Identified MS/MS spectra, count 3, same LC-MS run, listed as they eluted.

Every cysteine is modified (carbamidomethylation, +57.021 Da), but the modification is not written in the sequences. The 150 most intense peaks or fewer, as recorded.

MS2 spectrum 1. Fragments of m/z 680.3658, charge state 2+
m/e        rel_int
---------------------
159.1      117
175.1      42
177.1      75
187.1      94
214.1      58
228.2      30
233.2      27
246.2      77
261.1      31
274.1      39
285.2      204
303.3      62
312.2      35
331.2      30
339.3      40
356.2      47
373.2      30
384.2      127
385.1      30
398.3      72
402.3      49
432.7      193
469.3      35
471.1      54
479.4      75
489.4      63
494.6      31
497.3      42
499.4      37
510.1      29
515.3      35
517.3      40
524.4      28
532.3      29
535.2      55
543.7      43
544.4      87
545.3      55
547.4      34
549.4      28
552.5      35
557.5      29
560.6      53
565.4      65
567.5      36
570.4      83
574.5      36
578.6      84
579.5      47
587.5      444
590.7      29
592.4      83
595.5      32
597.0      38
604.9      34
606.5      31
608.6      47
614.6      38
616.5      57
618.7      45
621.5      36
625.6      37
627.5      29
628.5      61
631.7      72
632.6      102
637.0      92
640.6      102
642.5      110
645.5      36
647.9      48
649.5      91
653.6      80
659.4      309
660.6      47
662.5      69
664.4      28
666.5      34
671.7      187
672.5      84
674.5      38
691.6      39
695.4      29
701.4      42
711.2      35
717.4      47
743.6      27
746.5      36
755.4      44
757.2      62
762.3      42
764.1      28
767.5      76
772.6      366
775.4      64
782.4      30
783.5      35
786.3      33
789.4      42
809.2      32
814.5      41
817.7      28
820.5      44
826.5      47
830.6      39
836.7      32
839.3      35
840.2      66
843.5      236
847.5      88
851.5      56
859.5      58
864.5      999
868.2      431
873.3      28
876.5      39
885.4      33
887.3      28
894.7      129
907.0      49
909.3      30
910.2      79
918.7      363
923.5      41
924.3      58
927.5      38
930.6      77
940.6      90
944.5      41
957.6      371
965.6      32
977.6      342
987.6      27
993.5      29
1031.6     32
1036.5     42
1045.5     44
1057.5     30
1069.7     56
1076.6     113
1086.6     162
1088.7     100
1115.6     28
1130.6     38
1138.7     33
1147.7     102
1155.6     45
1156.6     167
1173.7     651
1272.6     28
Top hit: SVSENAINLEKR - 99%
Chemical formula: C56H98N18O21; Theoretical neutral mass: 1358.7154 Da; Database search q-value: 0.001
Fragment assignments:
159.1	a2+
175.1	y1+
187.1	b2+
246.2	a3+
274.1	b3+
285.2	y2-H2O+
303.3	y2+
517.3	b5+
570.4	b6-H2O+
587.5	y10++
637.0	y11++
642.5	y5-NH3+
659.4	y5+
660.6	y5+ iso1
671.7	precursor-H2O++
701.4	b7+
772.6	y6+
826.5	y7-NH3+
843.5	y7+
940.6	y8-NH3+
957.6	y8+
1057.5	b10+
1069.7	y9-NH3+
1086.6	y9+
1156.6	y10-NH3+
1173.7	y10+

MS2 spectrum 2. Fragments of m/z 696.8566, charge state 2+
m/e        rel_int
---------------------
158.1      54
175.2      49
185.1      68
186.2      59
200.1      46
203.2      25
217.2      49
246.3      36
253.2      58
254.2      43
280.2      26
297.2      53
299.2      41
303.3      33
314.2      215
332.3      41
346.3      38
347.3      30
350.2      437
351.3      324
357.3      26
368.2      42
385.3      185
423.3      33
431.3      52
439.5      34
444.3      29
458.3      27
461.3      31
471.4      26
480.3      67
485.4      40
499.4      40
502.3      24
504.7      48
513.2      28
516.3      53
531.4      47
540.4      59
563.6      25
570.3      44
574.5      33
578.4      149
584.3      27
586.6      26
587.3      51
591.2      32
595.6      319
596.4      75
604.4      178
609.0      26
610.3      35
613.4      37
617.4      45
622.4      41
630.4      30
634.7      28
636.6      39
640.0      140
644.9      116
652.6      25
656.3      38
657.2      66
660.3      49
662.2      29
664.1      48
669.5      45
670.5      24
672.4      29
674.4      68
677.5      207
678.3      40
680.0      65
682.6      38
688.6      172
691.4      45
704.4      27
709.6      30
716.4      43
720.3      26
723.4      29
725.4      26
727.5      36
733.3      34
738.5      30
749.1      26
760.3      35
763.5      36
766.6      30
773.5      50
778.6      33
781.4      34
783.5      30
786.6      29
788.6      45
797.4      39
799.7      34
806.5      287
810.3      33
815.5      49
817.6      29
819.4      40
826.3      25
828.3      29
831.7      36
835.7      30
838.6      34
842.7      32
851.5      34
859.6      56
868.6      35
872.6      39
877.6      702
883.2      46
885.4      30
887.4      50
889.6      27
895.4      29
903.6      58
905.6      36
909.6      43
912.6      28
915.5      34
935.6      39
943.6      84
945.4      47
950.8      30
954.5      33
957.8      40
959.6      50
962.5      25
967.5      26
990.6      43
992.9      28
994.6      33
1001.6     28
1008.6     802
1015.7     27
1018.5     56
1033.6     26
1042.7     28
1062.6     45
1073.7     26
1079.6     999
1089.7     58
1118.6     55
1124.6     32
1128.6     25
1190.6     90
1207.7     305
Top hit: NAQAMAEVFQKR - 99%
Chemical formula: C59H97N19O18S; Theoretical neutral mass: 1391.6980 Da; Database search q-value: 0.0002
Fragment assignments:
175.2	y1+
297.2	b3-NH3+
303.3	y2+
314.2	b3+
357.3	a4+
368.2	b4-NH3+
385.3	b4+
431.3	y3+
516.3	b5+
570.3	b6-NH3+
578.4	y4+
587.3	b6+
595.6	y10-H2O++
604.4	y10++
640.0	y11++
677.5	y5+
678.3	y5+ iso1
716.4	b7+
797.4	b8-H2O+
806.5	y6+
815.5	b8+
877.6	y7+
945.4	b9-NH3+
962.5	b9+
990.6	y8-H2O+
1008.6	y8+
1079.6	y9+
1190.6	y10-NH3+ or a11+
1207.7	y10+

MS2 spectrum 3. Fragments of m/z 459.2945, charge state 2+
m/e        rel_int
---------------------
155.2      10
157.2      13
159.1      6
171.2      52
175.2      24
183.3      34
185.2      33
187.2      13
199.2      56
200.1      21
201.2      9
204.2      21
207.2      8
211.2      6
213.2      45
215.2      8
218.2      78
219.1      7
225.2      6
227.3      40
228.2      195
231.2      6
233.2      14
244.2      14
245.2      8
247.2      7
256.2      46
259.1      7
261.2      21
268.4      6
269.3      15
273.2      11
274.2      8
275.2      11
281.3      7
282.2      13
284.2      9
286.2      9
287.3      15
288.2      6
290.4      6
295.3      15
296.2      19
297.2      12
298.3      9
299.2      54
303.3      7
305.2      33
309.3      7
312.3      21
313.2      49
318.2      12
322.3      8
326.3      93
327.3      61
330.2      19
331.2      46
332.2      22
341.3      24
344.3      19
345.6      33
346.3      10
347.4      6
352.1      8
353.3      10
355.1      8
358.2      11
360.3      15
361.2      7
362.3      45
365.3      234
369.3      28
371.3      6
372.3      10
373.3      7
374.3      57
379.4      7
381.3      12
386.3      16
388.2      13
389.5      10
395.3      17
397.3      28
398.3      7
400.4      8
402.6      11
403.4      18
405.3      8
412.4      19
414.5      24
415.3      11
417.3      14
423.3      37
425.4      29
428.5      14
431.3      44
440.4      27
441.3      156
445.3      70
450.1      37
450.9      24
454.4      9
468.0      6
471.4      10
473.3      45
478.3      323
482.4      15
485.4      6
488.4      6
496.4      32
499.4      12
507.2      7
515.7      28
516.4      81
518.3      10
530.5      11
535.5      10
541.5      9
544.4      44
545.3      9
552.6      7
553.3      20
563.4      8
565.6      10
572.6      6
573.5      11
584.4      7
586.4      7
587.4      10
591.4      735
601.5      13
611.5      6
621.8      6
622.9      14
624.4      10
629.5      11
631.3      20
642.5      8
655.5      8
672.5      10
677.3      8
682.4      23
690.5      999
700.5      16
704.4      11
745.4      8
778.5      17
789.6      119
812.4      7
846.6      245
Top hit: AGVVILFAK - 99%
Chemical formula: C45H76N10O10; Theoretical neutral mass: 916.5746 Da; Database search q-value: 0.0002
Fragment assignments:
218.2	y2+
228.2	b3+
299.2	a4+
327.3	b4+
365.3	y3+
440.4	b5+
478.3	y4+
591.4	y5+
690.5	y6+
789.6	y7+
846.6	y8+

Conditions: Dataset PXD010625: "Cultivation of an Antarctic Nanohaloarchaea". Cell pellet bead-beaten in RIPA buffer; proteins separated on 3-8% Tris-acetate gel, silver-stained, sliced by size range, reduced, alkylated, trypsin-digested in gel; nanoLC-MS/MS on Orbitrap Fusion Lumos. Sample details: run type: fraction series; organism: Candidatus Nanohaloarchaeum antarcticus with Halorubrum lacusprofundi (enrichment co-culture); material: cells (whole cell protein extract); extract: SDS-PAGE gel slice, in-gel trypsin digest; fraction: gel slice below 52 kDa. Peptides were generated by digestion with trypsin. Instrument | Orbitrap Fusion Lumos. Fragments were measured at unit resolution, so match them within 0.5 m/z.